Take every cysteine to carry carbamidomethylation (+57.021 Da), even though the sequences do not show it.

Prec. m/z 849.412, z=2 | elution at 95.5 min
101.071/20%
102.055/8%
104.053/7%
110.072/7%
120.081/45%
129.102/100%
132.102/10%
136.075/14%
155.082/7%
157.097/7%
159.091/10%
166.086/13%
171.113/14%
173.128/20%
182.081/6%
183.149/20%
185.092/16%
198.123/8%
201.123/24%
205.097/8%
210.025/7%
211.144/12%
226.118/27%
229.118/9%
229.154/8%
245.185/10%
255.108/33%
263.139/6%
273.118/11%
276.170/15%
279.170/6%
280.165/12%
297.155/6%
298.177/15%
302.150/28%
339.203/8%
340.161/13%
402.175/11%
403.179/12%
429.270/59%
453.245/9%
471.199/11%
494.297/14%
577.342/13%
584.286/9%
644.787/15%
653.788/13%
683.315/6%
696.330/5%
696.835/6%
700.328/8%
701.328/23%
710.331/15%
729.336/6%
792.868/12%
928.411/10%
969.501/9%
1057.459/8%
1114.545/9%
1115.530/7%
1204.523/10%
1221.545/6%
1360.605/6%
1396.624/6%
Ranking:
1. LPQNMTQDEFKSLF, 99%
Mods: none
Elemental formula: C76H116N18O24S
Theoretical neutral mass: 1696.8131 Da
Bonds covered: 10 of 13
Protein: ELAV-like protein 3 (ELAVL3, Q14576)
Location: 46-59
Protein's organism: Homo sapiens
Order not shown by the fragments: T6-D8, K11-S12
Peak assignments: {"101.071": "immonium Q", "102.055": "immonium E", "104.053": "immonium M", "120.081": "immonium F", "166.086": "y1", "183.149": "a2", "211.144": "b2", "279.170": "y2", "339.203": "b3", "340.161": "internal-PQN", "453.245": "b4", "471.199": "internal-PQNM", "494.297": "y4", "584.286": "b5", "701.328": "b12-H2O^2", "710.331": "b12^2", "792.868": "y13^2", "928.411": "b8", "1057.459": "b9", "1114.545": "y9", "1204.523": "b10"}

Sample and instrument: Species of origin: Homo sapiens. Conditions of this sample: material: prefrontal cortex, sarkosyl-insoluble filament extract; clinical group: FTLD-TDP type C; extract: sarkosyl-insoluble, chymotrypsin digest; fraction: 4. Peptides were generated by digestion with chymotrypsin. Spectra were acquired by HCD fragmentation; the instrument was Q Exactive Plus.